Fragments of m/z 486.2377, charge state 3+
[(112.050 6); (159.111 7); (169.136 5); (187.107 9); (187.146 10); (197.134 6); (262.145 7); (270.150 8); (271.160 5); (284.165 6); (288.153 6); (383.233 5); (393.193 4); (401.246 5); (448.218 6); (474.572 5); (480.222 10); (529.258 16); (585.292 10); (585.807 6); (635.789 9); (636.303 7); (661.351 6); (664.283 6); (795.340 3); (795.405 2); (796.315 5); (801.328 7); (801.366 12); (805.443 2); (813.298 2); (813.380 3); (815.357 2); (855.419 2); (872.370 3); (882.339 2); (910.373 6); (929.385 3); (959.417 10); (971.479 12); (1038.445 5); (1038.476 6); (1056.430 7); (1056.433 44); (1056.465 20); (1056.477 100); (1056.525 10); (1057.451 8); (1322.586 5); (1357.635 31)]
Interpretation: VSTIPSAHSEGEDK [99%]
Formula: C60H97N17O25
Precursor mass error: +4.9 ppm
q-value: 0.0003
Protein: MICOS complex subunit Mic10 (LOC103625728, A0A804P682)
Protein's organism: Zea mays
Precursor neutral mass: 1455.691 Da
Peaks accounted for: a2 = 159.11; b2 = 187.11; y2 = 262.15; b3-H2O = 270.15; b3 = 288.15; b4-H2O = 383.23; internal-PSAH = 393.19; b4 = 401.25; y4 = 448.22; y9^2 = 480.22; y11^2 = 585.29; y12^2 = 635.79; y6 = 664.28; y7 = 801.33; y8 = 872.37; y9 = 959.42; y10-H2O = 1038.45; y10 = 1056.47; y10 M+1 = 1057.45; y13 = 1357.64

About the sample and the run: The study covers Arabidopsis thaliana and Zea mays. Enzymatic digestion was performed using trypsin. For these measurements the instrument was TripleTOF 5600.